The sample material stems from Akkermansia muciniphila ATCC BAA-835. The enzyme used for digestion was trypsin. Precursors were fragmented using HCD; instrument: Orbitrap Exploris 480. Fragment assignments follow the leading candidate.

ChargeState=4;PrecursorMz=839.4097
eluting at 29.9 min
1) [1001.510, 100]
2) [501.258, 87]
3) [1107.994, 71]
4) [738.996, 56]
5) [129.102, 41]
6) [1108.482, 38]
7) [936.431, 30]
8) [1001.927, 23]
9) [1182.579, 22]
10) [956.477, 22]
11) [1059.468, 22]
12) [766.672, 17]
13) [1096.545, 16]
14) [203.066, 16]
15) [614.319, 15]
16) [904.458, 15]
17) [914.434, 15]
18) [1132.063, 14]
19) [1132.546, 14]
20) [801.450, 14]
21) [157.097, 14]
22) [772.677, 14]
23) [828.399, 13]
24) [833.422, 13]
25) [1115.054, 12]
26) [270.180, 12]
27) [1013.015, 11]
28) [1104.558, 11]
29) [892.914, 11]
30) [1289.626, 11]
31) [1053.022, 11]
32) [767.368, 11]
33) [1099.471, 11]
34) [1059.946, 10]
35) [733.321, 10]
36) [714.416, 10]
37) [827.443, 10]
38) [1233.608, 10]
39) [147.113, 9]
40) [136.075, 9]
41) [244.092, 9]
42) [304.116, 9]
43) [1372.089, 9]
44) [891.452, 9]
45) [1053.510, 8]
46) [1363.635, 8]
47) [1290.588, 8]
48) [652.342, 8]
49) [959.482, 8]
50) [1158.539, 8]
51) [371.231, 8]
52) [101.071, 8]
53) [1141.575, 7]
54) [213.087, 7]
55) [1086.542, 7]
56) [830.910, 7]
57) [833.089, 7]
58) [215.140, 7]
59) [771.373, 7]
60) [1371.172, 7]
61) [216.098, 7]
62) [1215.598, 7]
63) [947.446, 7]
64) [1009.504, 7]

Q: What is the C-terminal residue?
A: Lysine (K)

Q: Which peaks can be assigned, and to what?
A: {"101.071": "imm(Q)", "129.102": "a2", "136.075": "imm(Y)", "147.113": "y1", "157.097": "b2", "213.087": "internal DP", "215.140": "internal LT", "216.098": "internal DQ-CO", "244.092": "internal DQ", "270.180": "b3", "371.231": "b4", "501.258": "y9 2+", "614.319": "b6", "714.416": "y6", "801.450": "y7", "904.458": "y8", "914.434": "y25 3+", "1001.510": "y9", "1009.504": "y18 2+", "1053.022": "y19 2+", "1096.545": "y20 2+", "1132.063": "y21 2+", "1182.579": "y22 2+", "1289.626": "y24 2+", "1371.172": "y25 2+"}

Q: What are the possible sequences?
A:
* GVLTDQYDVTASSTLDRDPYGVPCSPDNLKK	confident, 99%

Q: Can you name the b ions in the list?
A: b2, b3, b4 and b6.

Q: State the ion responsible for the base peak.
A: The ion y9 gives the peak at m/z 1001.510; it corresponds to the last 9 residues (PCSPDNLKK), charge 1+.

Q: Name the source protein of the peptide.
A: Uncharacterized protein (Amuc_1969, B2UNR6), residues 314 to 344.